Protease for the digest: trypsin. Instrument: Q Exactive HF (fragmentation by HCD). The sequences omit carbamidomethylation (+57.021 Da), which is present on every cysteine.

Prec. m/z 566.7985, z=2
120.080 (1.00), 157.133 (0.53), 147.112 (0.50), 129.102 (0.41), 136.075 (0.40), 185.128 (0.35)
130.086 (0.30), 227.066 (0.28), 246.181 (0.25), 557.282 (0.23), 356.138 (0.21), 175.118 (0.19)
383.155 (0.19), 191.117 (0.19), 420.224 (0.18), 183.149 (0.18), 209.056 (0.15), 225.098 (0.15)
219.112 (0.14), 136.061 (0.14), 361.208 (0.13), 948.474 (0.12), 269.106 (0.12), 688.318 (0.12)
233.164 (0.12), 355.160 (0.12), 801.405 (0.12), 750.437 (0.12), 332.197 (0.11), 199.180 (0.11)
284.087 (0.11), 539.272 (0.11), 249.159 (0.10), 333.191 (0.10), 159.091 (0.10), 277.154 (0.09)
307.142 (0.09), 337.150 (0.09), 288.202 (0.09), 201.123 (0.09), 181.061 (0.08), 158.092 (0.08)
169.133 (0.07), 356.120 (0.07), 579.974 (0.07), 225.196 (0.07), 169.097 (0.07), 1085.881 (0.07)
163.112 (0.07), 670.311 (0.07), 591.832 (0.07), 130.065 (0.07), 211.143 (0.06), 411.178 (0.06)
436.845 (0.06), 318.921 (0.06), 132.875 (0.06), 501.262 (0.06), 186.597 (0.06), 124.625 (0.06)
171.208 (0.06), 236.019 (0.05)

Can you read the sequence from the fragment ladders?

Precursor at m/z 566.7985 and 2+, hence neutral mass 1131.582 Da.

In the y series, reading runs from the C-terminus and begins at water plus a proton (19.018):
y1 147.112: +128.094 = K
y2 333.191: +186.079 = W
y3 420.224: +87.033 = S
y4 557.282: +137.058 = H
y5 688.318: +131.036 = M
y6 801.405: +113.087 = L/I
y7 948.474: +147.069 = F
From the last y ion to the whole peptide (MH+): 184.12 = perhaps A + L/I (order unknown)

From the N-terminus, the b series, with one proton (1.007) as its origin:
b2 185.128: +184.121 = perhaps A + L/I (order unknown)
b3 332.197: +147.069 = F

Reading, N- to C-terminus: {184.121}FLMHSWK (unresolved stretches are given as masses). Leu and Ile weigh the same, so both are written L.

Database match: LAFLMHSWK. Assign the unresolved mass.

184.121 = LA (calculated 184.121)
Its calculated mass is 1131.590 Da, and the precursor gives 1131.582.

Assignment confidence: fairly confident, 90%
Peak labels: 147.112 = y1; 333.191 = y2; 420.224 = y3; 557.282 = y4; 688.318 = y5; 801.405 = y6; 948.474 = y7; 185.128 = b2; 332.197 = b3; 129.102 = y1-H2O; 130.086 = y1-NH3; 539.272 = y4-H2O; 670.311 = y5-H2O; 157.133 = a2; 191.117 = int AF-CO; 219.112 = int AF; 225.098 = int HS; 269.106 = int MH; 356.138 = int MHS; 411.178 = int HSW; 120.080 = immonium F; 159.091 = immonium W